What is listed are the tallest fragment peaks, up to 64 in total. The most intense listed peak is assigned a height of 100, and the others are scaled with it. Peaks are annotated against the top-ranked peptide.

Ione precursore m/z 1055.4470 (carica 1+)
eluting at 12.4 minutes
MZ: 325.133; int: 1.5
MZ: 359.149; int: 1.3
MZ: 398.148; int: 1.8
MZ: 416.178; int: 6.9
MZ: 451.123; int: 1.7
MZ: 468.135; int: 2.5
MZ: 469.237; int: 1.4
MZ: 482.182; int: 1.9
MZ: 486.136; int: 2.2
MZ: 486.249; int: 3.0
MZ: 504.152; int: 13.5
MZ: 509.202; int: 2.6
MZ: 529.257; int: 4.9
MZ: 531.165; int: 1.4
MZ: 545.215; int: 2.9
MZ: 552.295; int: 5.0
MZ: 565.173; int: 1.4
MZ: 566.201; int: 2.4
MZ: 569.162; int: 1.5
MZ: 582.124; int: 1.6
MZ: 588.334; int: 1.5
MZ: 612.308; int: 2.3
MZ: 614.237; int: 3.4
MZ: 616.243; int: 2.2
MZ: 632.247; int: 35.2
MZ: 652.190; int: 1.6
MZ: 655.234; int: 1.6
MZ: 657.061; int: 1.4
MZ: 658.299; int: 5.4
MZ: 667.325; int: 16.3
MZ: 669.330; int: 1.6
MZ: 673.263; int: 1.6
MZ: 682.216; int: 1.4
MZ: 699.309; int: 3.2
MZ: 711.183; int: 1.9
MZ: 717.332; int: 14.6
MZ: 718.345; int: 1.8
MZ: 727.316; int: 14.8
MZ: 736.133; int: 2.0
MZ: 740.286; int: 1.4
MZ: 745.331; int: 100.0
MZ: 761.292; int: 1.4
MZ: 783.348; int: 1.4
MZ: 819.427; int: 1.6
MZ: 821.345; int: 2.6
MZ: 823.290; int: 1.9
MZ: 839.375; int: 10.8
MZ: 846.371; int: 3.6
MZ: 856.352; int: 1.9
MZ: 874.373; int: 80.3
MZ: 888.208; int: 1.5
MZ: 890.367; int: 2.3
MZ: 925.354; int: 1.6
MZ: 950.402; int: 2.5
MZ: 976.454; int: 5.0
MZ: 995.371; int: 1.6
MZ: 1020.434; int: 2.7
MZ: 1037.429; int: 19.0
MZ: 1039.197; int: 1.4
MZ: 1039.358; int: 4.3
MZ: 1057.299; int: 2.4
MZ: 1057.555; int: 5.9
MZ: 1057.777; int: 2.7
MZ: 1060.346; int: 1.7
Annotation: 359.149 (int(DDK)), 416.178 (int(GDDK)), 486.249 (int(DKIE)), 504.152 (b5), 552.295 (y4), 614.237 (b6-H2O), 632.247 (b6), 667.325 (y5), 717.332 (a7), 718.345 (a7 13C), 727.316 (b7-H2O), 745.331 (b7), 839.375 (y7), 846.371 (a8), 874.373 (b8), 950.402 (y8-H2O), 1037.429 (precursor-H2O)
Best hit: SEGDDKIEY [near certain, 99%]
Matched intensity: 76%; Source protein: rRNA 2'-O-methyltransferase fibrillarin (FBL, P22087); Observed mass: 1054.440 Da

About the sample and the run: The specimen is from Homo sapiens. Experimental condition: material: pleural effusion cells; clinical group: epithelioid malignant pleural mesothelioma; extract: HLA class I peptides (W6/32 immunoprecipitation). No protease digestion was performed before the peptides were measured. MS used: Bruker Daltonics timsTOF series.